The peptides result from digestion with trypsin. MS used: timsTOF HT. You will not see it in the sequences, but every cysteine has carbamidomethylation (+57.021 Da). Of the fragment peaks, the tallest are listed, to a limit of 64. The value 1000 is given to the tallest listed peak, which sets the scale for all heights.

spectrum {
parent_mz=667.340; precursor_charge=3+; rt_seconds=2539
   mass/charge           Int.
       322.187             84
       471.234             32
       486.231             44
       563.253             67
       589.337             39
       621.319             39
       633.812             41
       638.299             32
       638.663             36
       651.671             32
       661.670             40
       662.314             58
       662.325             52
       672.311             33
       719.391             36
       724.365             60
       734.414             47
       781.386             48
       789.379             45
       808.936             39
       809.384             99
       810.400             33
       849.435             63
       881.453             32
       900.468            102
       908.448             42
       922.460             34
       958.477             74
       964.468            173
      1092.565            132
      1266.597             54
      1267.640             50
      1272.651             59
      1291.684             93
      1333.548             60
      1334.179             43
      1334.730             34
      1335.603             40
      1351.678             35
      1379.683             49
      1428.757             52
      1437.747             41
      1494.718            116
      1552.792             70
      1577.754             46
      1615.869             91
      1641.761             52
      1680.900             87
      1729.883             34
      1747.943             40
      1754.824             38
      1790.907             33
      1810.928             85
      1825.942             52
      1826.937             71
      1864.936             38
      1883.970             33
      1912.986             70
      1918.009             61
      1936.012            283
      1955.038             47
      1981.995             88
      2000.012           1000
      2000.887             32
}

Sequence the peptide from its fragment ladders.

The 3+ precursor at m/z 667.340 corresponds to a neutral mass of 1998.998 Da.

Start at 19.018 (water plus a proton) and follow the y series from the C-terminus:
y 621.319: +602.301 = a gap that this step does not resolve
y 734.414: +113.095 = L/I
y 849.435: +115.021 = D
y 964.468: +115.033 = D
y 1092.565: +128.097 = K
y 1552.792: +460.227 = a gap that this step does not resolve
y 1680.900: +128.108 = K
y 1912.986: +232.086 = perhaps M + T (order unknown)
End of the y ladder to MH+: 87.02 = S

b series, read from the N-terminus, starting from a proton (1.007):
b 563.253: +562.246 = a gap that this step does not resolve
b 662.314: +99.061 = V
b 809.384: +147.070 = F
b 908.448: +99.064 = V
b 1266.597: +358.149 = a gap that this step does not resolve
b 1379.683: +113.086 = L/I
b 1494.718: +115.035 = D
b 1641.761: +147.043 = M(+15.99)
Interval from the last b ion to the full peptide (MH+ less H2O): 340.23 = a gap that this step does not resolve

Across the two ladders, b 563.253 to the complement of y 1552.792: 115.03 = D

Sequence with mass gaps: S[gap 232.086]KDVFVKDDLDM(+15.99)[gap 340.23]. Read L as L or I.

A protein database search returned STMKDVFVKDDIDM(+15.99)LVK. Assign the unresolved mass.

TM accounts for the 232.086 gap (calc. 232.088).
LVK accounts for the 340.23 gap (calc. 340.247).
Whole peptide: calculated 1999.001 Da, measured 1998.998.

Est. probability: 99%
Peak annotations:
2000.01  p+
964.47  y8+
1092.57  y9+
1494.72  b13+
900.47  y8-CH4SO+
809.38  b7+
1680.90  y14+
1912.99  y16+
1552.79  y13+
563.25  b5+
849.44  y7+
662.31  b6+
1266.60  b11+
1641.76  b14+
1379.68  b12+
734.41  y6+
1577.75  b14-CH4SO+
908.45  b8+
1437.75  y12+
633.81  b11++
661.67  p-NH3+++
621.32  y5+
1754.82  b15+
719.39  y12++